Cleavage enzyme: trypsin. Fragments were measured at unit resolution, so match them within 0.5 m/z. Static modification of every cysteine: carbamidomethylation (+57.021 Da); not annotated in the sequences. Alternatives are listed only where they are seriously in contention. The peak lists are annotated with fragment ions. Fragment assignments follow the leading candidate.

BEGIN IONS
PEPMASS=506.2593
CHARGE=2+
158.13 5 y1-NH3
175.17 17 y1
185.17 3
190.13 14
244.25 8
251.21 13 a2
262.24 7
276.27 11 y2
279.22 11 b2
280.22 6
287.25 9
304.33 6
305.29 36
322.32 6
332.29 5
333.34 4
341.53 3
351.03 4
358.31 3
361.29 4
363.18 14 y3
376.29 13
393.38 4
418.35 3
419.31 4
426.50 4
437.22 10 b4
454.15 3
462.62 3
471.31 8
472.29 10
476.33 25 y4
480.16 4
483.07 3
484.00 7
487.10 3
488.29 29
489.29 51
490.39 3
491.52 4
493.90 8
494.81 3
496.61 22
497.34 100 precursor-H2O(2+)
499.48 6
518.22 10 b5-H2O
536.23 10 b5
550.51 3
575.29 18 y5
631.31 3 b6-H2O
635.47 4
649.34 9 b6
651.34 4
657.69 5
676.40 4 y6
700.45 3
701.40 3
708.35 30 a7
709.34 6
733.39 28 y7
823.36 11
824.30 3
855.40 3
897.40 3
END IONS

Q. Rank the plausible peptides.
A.
#1 DYGTVISTR, near certain

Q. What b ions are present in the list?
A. b2, b4, b5 and b6.

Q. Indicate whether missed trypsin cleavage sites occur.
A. It has none.

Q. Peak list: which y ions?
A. y1, y2, y3, y4, y5, y6 and y7.